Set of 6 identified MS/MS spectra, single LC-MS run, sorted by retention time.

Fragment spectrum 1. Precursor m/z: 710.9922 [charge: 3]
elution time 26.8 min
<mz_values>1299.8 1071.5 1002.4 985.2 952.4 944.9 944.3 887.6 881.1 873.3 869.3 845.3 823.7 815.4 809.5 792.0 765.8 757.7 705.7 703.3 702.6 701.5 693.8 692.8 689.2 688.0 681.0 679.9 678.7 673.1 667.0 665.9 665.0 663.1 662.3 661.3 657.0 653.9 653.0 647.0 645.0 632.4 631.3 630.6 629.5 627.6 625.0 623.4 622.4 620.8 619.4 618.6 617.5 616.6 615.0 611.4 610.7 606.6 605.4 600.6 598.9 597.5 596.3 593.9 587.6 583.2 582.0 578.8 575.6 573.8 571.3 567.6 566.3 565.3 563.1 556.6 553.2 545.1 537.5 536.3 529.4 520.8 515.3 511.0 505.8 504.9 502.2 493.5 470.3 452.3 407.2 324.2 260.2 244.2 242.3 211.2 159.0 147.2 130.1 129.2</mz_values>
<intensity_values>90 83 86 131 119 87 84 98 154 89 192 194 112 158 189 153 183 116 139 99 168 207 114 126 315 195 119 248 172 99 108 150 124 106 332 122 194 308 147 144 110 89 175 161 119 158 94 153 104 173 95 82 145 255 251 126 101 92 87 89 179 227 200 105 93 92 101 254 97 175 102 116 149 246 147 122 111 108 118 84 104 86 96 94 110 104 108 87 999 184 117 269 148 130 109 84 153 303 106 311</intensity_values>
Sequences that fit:
1. KNQNSMELDDSHDEEVLK (99%)
Monoisotopic mass: 2129.9535 Da | Stretches of unproven order: K1-N2, N4-M6, E7-L8, D10-S11, H12-D13, E14-V16
Explained peaks: 470.3 y4-18, 662.3 b17^3, 129.2 y1-18, 147.2 y1, 869.3 y7, 881.1 y15^2, 260.2 y2, 757.7 b13^2, 593.9 y10^2, 703.3 b6, 944.9 y16^2, 536.3 y9^2, 1071.5 y9

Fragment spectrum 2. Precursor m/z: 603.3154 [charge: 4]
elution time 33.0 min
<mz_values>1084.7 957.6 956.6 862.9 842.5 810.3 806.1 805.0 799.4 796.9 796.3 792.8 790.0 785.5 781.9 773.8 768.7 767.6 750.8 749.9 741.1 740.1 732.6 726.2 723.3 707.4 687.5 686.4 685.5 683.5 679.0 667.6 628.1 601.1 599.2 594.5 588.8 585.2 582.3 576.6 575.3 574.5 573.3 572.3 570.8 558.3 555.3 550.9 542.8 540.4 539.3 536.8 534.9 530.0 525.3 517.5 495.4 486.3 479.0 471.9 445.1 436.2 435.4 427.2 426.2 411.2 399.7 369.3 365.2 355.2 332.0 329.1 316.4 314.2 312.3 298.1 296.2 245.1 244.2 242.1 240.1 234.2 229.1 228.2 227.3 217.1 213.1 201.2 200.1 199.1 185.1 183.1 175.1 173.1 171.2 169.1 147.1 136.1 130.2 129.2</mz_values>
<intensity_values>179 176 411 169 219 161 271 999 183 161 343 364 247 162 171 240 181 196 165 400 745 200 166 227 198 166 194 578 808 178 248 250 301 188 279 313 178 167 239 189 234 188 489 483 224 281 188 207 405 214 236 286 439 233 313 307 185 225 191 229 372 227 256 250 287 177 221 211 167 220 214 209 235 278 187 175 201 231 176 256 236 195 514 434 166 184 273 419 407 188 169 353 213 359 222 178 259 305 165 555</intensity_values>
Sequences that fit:
1. IDESLQVQQDGIQSAILHC[Carbamidomethyl]KK (99%)
Monoisotopic mass: 2409.2322 Da | Stretches of unproven order: I1-D2, E3-S4, Q8-D10, G11-I12, S14-L17, H18-K20
Explained peaks: 685.5 y5 or y12^2, 129.2 y1-18, 229.1 b2, 572.3 y4, 201.2 a2, 956.6 y8, 542.8 y14^3 or y9^2, 445.1 b4, 628.1 y11^2, 558.3 b5, 147.1 y1, 435.4 y3 or y7^2, 555.3 y4-17, 1084.7 y9, 957.6 y8 isotope, 862.9 y15^2, 785.5 b7

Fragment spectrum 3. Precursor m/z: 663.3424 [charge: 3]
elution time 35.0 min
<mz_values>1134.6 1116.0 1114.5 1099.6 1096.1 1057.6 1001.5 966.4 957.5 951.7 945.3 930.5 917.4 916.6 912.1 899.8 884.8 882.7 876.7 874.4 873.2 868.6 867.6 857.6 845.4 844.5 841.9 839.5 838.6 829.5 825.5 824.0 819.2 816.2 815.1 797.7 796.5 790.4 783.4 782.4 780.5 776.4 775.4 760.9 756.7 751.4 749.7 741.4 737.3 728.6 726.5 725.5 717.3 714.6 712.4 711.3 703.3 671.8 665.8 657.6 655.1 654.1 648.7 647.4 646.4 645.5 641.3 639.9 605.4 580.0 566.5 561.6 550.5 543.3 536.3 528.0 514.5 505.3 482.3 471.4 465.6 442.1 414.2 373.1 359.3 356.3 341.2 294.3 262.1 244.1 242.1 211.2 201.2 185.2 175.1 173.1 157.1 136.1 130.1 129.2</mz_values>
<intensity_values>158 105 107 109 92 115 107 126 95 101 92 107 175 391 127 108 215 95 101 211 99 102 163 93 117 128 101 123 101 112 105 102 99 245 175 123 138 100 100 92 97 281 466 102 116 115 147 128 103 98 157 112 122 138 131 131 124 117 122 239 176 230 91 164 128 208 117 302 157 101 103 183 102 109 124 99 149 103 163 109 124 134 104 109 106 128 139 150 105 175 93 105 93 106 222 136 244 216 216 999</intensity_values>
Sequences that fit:
1. GVSDMGVHAFIVPIRDM[Oxidation]K (99%)
Monoisotopic mass: 1987.0019 Da | Stretches of unproven order: G1-V2, D4-V7, P13-K18
Explained peaks: 129.2 a2 or y1-18, 775.4 y6, 916.6 y16^2, 776.4 y6 isotope, 157.1 b2, 874.4 y7, 244.1 b3, 1134.6 y9, 341.2 b4-18, 712.4 b14^2 or y12-18^2, 671.8 y11^2, 1114.5 b11, 1001.5 b10, 783.4 b8, 873.2 y15^2

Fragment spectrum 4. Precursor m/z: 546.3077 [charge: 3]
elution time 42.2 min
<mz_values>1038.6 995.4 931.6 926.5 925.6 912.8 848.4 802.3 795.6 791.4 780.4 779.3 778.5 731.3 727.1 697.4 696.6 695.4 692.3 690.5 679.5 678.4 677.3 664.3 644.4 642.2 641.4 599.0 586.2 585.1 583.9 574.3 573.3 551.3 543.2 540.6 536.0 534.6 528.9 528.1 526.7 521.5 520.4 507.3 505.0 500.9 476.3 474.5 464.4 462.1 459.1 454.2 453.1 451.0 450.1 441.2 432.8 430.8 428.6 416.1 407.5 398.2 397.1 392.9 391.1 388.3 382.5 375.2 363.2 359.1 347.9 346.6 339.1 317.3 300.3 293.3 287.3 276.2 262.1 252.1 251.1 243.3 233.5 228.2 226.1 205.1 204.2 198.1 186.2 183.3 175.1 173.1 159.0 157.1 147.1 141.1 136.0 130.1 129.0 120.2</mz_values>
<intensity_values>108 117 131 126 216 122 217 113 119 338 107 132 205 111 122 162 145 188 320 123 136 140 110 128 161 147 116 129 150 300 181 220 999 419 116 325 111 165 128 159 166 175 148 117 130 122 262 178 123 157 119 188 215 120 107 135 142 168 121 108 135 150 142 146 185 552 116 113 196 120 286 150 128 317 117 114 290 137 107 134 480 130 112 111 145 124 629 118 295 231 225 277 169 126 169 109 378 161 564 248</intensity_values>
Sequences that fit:
1. QNLDKLFNLYALGK (98%)
Monoisotopic mass: 1635.8984 Da | Stretches of unproven order: Q1-L3, N8-L9
Explained peaks: 204.2 y2, 388.3 y4, 551.3 y5, 136.0 imm(Y), 540.6 prec-18^3, 317.3 y3, 186.2 y2-18, 120.2 imm(F), 925.6 y8, 778.5 y7, 695.4 b6-17, 583.9 y10^2, 147.1 y1, 779.3 y7 isotope, 926.5 y8 isotope, 641.4 y11^2, 1038.6 y9

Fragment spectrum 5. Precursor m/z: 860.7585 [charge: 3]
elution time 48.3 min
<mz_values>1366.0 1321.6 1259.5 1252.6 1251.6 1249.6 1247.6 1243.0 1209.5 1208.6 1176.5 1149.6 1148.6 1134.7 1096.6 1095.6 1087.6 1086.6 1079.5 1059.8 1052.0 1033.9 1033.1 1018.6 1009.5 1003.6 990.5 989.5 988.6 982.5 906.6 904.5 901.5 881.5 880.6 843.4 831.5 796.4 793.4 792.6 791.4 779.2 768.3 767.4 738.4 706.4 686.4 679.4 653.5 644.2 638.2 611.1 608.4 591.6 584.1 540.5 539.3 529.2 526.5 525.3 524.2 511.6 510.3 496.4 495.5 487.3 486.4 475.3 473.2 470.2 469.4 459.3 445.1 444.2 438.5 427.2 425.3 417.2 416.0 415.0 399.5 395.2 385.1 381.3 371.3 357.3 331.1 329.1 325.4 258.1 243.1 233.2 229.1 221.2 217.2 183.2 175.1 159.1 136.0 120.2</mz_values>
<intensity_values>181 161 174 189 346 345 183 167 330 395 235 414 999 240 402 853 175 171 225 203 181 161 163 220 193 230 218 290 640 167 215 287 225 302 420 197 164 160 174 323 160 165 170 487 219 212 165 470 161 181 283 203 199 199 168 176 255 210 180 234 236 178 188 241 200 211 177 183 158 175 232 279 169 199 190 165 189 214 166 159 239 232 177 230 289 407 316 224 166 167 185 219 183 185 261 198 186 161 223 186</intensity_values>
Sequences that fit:
1. SENLFESQGGPIILSQIENEYGR (99%)
Monoisotopic mass: 2579.2504 Da | Stretches of unproven order: F5-I12, S15-Q16, Y21-G22
Explained peaks: 1095.6 y9, 767.4 y6, 880.6 y7, 1096.6 y9 isotope, 1208.6 y10, 1209.5 y10 isotope, 331.1 b3, 881.5 y7 isotope, 638.2 y5, 217.2 b2, 524.2 y4, 395.2 y3, 136.0 imm(Y), 444.2 b4, 175.1 y1, 120.2 imm(F), 1247.6 y22^2, 1259.5 b12, 768.3 y6 isotope, 1321.6 y11

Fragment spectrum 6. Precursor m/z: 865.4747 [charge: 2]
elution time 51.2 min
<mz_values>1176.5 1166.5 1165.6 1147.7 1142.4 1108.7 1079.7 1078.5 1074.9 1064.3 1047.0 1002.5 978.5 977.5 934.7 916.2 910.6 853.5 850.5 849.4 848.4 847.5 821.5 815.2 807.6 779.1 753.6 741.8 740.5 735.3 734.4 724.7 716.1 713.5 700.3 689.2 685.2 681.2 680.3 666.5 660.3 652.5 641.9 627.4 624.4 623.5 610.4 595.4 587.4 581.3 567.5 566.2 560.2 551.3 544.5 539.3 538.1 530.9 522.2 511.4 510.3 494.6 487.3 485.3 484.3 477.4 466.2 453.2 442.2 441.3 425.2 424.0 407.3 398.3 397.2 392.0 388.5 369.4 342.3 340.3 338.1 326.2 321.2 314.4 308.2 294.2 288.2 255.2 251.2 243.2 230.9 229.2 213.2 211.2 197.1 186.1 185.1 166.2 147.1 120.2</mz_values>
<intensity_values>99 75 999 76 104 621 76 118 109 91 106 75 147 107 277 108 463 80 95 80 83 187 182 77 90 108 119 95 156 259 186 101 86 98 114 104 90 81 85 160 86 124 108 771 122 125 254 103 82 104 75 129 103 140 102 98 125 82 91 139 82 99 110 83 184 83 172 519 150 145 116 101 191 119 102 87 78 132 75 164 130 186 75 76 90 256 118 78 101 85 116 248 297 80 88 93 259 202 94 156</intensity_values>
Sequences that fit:
1. LVIDPPVSISGPLEFF (90%)
Monoisotopic mass: 1728.9338 Da | Stretches of unproven order: L1-V2, P5-V7, I9-G11, P12-L13, E14-F15
Explained peaks: 213.2 b2, 185.1 a2, 166.2 y1, 326.2 b3, 734.4 b7, 821.5 b8, 120.2 imm(F), 442.2 y3, 978.5 y9-18, 441.3 b4, 652.5 y5, 1078.5 b11, 308.2 b3-18, 1147.7 a12, 1079.7 b11 isotope

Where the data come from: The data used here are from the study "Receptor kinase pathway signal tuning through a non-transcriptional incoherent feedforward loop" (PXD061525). Sample species: Arabidopsis thaliana. The study asks how CLE45 peptide signalling through the receptor kinase BAM3 regulates its downstream effector MAKR5 in Arabidopsis vascular development. MAKR5-GFP was immunoprecipitated from wild-type or bam3-2 backgrounds after mock or CLE45 treatment in three experiments (roots, seedlings, VISUAL-assay cotyledons). Interactors and MAKR5 phosphorylation were analysed by LC-MS/MS. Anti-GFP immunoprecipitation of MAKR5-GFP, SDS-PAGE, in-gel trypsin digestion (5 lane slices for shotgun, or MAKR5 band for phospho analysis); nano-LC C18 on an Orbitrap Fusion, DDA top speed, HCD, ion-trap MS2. The sample: treatment: mock; material: seedlings; time: 2 h treatment; extract: anti-GFP immunoprecipitate, MAKR5 gel band 60-100 kDa. Digestion was done with trypsin. The instrument was Orbitrap Fusion. The fragment scans are low resolution (about ±0.5 m/z).